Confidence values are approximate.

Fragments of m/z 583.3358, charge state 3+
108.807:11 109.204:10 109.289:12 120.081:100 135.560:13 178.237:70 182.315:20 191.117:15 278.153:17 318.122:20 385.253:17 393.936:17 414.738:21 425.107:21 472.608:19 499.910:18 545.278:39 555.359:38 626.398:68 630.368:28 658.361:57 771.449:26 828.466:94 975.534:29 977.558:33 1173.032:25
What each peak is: 385.253 [y3], 555.359 [y5], 626.398 [y6], 977.558 [y9], 545.278 [b3], 658.361 [b4], 771.449 [b5], 828.466 [b6], 975.534 [b7], 630.368 [a4], 120.081 [immonium F]
Candidates, best first: {"[TMT6plex]-EEGILGFFAGLIPR": "99%"}
Elemental formula: C80[13C]4H131N18[15N]O21 | Monoisotopic mass: 1746.9871 Da | Error: -0.9 ppm | Source protein: Mitochondrial carrier 2 (MTCH2, A0ABI7YAP6) | Location: 172-185 | Observed mass: 1746.986 Da | Residues whose order the peaks leave open: E1-G3, G10-L11, I12-R14

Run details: This sample is of Felis catus origin. Cleaved with trypsin. The mass spectrometer used for acquisition was Orbitrap Fusion Lumos.